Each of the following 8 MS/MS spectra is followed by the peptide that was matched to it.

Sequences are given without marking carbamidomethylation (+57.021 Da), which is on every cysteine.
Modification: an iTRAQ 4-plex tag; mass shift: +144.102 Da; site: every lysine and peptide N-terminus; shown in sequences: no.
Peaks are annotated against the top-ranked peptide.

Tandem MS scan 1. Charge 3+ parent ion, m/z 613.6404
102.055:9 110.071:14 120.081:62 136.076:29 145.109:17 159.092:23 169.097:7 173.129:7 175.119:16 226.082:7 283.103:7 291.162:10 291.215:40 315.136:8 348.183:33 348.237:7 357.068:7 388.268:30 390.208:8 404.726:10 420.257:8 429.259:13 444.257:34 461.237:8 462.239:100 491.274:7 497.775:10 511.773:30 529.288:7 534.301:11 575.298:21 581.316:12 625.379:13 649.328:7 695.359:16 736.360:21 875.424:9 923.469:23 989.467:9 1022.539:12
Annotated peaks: 291.22 y1 +K, 420.26 y2 +E, 534.30 y3 +N, 649.33 y4 +D, 736.36 y5 +S, 444.26 b3 +LGE, 575.30 b4 +M, 875.42 b6 +WN, 989.47 b7 +N, 102.06 E immonium, 159.09 W immonium, 145.11 intact tag
Call: LGEMWNNLSDNEK via the M+1 peak [high, 99%]
Modifications: only the fixed ones; Formula: C73[13C]6H124N20[15N]2O26S; Calculated mass: 1836.8920 Da; Explained intensity: 29%

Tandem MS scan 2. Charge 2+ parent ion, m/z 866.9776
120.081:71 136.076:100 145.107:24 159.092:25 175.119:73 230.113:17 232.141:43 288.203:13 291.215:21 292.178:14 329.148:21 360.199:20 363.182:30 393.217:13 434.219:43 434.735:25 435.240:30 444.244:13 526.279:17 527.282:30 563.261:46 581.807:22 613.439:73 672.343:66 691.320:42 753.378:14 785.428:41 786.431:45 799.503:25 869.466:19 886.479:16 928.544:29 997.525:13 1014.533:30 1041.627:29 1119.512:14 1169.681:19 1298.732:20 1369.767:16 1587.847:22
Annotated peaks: 175.12 y1 +R, 288.20 y2 +L, 613.44 y5 +VIL, 799.50 y7 +AD, 928.54 y8 +E, 1041.63 y9 +I, 1169.68 y10 +Q, 1298.73 y11 +E, 1369.77 y12 +A, 232.14 b1 +S, 363.18 b2 +M, 434.22 b3 +A, 563.26 b4 +E, 691.32 b5 +Q, 1119.51 b9, 329.15 int. AEQ
Call: SMAEQIEADVILLR via the M+1 peak [high, 99%]
Modifications: only the fixed ones; Formula: C72[13C]3H130N19[15N]O24S; Calculated mass: 1730.9359 Da; Explained intensity: 43%

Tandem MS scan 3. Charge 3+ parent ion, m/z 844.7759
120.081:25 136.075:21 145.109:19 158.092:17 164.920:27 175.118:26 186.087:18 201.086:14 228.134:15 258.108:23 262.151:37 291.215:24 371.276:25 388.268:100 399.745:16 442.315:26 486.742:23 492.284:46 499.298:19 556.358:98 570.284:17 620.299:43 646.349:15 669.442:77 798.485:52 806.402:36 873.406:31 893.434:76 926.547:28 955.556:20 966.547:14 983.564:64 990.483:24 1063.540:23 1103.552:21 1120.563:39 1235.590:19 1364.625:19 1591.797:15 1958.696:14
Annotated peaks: 175.12 y1 +R, 262.15 y2 +S, 620.30 y5 +TQE, 806.40 y7 +SV, 893.43 y8 +S, 1063.54 y10 +GL, 1120.56 y11 +G, 1235.59 y12 +D, 1364.63 y13 +E, 371.28 b2 +IL, 442.32 b3 +A, 556.36 b4 +N, 669.44 b5 +L, 798.49 b6 +E, 926.55 b7 +Q, 983.56 b8 +G, 158.09 y1-17, 966.55 b8-17, 186.09 int. AN, 201.09 int. AE, 228.13 int. NL, 258.11 int. EQ, 145.11 intact tag
Call: ILANLEQGLAEDGGLSSVTQESR via the M+1 peak [high, 99%]
Modifications: only the fixed ones; Formula: C103[13C]3H179N30[15N]O40; Calculated mass: 2530.2997 Da; Explained intensity: 64%

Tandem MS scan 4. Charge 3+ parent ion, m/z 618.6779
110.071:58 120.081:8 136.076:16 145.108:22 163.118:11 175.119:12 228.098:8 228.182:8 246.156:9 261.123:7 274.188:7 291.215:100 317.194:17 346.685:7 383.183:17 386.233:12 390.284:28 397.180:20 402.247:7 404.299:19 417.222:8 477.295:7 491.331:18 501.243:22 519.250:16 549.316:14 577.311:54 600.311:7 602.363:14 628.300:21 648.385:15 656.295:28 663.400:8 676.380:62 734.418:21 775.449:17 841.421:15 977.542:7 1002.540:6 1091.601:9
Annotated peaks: 291.22 y1 +K, 390.28 y2 +V, 491.33 y3 +T, 734.42 y5 +DQ, 977.54 y8 +GSV, 246.16 b1 +T, 317.19 b2 +A, 577.31 b4 +PY, 676.38 b5 +V, 775.45 b6 +V, 274.19 y1-17, 602.36 y4-17, 1002.54 b9-18, 549.32 a4, 648.39 a5, 261.12 int. PY, 136.08 Y immonium, 145.11 intact tag
Call: TAPYVVTGSVDQTVK via the M+1 peak [high, 99%]
Modifications: only the fixed ones; Formula: C77[13C]6H137N19[15N]2O26; Calculated mass: 1852.0186 Da; Explained intensity: 57%

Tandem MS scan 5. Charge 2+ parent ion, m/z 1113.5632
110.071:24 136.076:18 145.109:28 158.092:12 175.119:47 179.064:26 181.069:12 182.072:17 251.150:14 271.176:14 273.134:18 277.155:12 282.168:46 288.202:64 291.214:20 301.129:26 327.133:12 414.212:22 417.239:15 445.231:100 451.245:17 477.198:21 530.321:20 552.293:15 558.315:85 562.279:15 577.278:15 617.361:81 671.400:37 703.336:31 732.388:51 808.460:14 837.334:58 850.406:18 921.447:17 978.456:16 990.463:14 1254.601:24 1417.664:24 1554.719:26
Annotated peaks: 175.12 y1 +R, 288.20 y2 +I, 617.36 y5 +TVE, 732.39 y6 +D, 978.46 y8 +MD, 1254.60 y10 +YL, 1417.66 y11 +Y, 1554.72 y12 +H, 282.17 b1 +H, 445.23 b2 +Y, 558.32 b3 +I, 671.40 b4 +I, 808.46 b5 +H, 158.09 y1-17, 271.18 y2-17, 530.32 a3, 251.15 int. IH, 273.13 int. HY-28, 277.16 int. YI, 301.13 int. HY, 327.13 int. YY, 414.21 int. IHY, 577.28 int. IHYY, 110.07 H immonium, 136.08 Y immonium, 145.11 intact tag
Call: HYIIHYYLMDDTVEIR via the M+1 peak [high, 99%]
Modifications: only the fixed ones; Formula: C100[13C]3H153N24[15N]O28S; Calculated mass: 2224.1109 Da; Explained intensity: 74%

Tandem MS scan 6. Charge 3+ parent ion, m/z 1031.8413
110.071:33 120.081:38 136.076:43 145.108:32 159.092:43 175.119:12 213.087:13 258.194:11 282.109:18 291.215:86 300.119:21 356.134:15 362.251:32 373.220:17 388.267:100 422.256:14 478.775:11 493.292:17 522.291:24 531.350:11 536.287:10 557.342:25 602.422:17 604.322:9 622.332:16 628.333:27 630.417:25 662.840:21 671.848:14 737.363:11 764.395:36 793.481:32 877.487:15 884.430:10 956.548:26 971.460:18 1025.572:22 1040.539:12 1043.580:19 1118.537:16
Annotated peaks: 291.22 y1 +K, 362.25 y2 +A, 493.29 y3 +M, 622.33 y4 +E, 737.36 y5 +D, 884.43 y6 +F, 971.46 y7 +S, 1118.54 y8 +F, 531.35 b2 +KN, 630.42 b3 +V, 793.48 b4 +Y, 956.55 b5 +Y, 478.78 b5^2, 1043.58 b6 +S, 522.29 b6^2, 628.33 b8^2 +PD, 671.85 b9^2 +S, 604.32 y4-18, 1025.57 b6-18, 662.84 b9-18^2, 602.42 a3, 213.09 int. PD, 282.11 int. SPD-18, 300.12 int. SPD, 120.08 F immonium, 136.08 Y immonium, 159.09 W immonium, 145.11 intact tag
Call: KNVYYSPDSVEFWAFSFDEMAK via the M+1 peak [high, 99%]
Modifications: only the fixed ones; Formula: C137[13C]9H206N29[15N]3O40S; Calculated mass: 3091.5003 Da; Explained intensity: 69%

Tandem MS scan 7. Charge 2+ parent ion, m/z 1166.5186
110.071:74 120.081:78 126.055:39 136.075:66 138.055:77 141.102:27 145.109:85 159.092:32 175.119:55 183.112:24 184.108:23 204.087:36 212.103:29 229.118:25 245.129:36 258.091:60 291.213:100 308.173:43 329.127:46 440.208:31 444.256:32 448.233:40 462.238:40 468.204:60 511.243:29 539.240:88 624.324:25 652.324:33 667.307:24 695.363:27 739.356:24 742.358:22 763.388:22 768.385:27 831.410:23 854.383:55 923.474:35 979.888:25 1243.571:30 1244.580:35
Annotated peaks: 175.12 y1 +R, 768.39 y5, 1243.57 y9, 308.17 b1 +Y, 468.20 b2 +C, 539.24 b3 +A, 652.32 b4 +L, 739.36 b5 +S, 854.38 b6 +D, 440.21 a2, 511.24 a3, 329.13 int. APC, 120.08 F immonium, 136.08 Y immonium, 159.09 W immonium, 145.11 intact tag, 1244.58 y9+i
Call: YCALSDYAPCAFPFWYR via the M+1 peak [fairly high, 90%]
Modifications: only the fixed ones; Formula: C108[13C]3H147N24[15N]O27S2; Calculated mass: 2330.0411 Da; Explained intensity: 49%

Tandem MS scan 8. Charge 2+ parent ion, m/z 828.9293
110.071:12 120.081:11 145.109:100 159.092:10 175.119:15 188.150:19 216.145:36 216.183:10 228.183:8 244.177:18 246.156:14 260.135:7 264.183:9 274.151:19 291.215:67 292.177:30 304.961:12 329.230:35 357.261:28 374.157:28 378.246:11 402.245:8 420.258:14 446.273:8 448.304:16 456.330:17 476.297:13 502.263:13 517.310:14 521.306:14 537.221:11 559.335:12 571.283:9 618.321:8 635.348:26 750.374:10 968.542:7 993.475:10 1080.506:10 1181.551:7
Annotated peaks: 291.22 y1 +K, 420.26 y2 +E, 521.31 y3 +T, 635.35 y4 +N, 750.37 y5 +N(deam), 993.48 y7 +GW, 1080.51 y8 +S, 1181.55 y9 +T, 216.15 b1 +A, 329.23 b2 +L, 476.30 b3 +F, 402.25 y2-18, 618.32 y4-17, 559.34 b4-18, 188.15 a1, 448.30 a3, 120.08 F immonium, 159.09 W immonium, 145.11 intact tag
Call: ALFTSGWN(deam)NTEK [high, 98%]
Modifications: deamidation on N8; Formula: C69[13C]6H113N17[15N]2O23; Calculated mass: 1655.8399 Da; Explained intensity: 59%

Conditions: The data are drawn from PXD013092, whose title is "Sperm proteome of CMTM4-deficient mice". Sample species: Mus musculus. Conditions of this sample: material: sperm; itraq mix: Cmtm4 knockout and wild type. Protein digestion was performed with trypsin. MS instrument: Q Exactive.